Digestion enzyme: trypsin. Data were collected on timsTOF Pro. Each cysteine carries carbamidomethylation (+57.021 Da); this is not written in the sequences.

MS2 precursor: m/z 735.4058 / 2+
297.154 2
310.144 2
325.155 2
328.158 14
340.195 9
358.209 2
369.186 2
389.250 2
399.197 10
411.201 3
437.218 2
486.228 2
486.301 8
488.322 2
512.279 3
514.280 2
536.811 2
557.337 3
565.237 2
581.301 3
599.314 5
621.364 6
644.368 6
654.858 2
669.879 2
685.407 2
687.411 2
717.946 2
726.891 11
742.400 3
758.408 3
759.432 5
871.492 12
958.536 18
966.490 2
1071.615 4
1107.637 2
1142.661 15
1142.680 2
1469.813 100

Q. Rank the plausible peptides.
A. NNVALSLNSAPNKK
Reliability: confident
Other contenders: none close

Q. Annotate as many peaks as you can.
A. 389.250 [y3], 486.301 [y4], 557.337 [y5], 644.368 [y6], 758.408 [y7], 871.492 [y8], 958.536 [y9], 1071.615 [y10], 1142.661 [y11], 621.364 [y12++], 328.158 [b3], 399.197 [b4], 512.279 [b5], 599.314 [b6], 669.879 [y13-NH3++], 581.301 [b6-H2O], 966.490 [b10-H2O], 726.891 [precursor-NH3++], 340.195 [internal-PNK]

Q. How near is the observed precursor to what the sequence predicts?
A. By calculation the m/z is 735.4072, which means an error of -1.9 ppm.